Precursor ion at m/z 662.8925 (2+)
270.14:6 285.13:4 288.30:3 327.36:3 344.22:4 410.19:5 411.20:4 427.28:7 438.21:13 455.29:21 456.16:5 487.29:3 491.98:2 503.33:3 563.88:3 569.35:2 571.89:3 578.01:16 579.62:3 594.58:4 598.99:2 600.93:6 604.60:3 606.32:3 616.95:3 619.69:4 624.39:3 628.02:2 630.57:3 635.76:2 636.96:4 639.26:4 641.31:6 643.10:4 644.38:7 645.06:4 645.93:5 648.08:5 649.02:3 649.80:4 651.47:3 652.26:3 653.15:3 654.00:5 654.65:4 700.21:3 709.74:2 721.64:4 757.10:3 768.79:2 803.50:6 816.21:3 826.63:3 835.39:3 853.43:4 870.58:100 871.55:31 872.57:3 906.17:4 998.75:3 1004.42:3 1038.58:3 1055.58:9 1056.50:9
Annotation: 288.30: y2 +LR | 870.58: y8 | 1055.58: y10 +GQ | 578.01: y11^2 +V | 270.14: b3 +GLV | 455.29: b5 +GQ | 853.43: y8-NH3 | 1038.58: y10-NH3 | 438.21: b5-NH3 | 427.28: a5 | 456.16: b5 isotope | 871.55: y8 isotope
Likeliest peptide: GLVGQPDGSLLLR
Certainty: very strong
Calculated mass: 1323.7510 Da
Matched intensity: 54%
Cleavages seen: 4 of 12
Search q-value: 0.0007
Observed mass: 1323.770 Da
Order not shown by the fragments: G1-L2, G4-Q5, P6-L11, L12-R13

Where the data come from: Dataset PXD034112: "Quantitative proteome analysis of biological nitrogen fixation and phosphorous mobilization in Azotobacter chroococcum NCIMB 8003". The sample was digested using trypsin. Which instrument and fragmentation? Orbitrap Fusion and CID. MS2 resolution: low (0.5 m/z tolerance).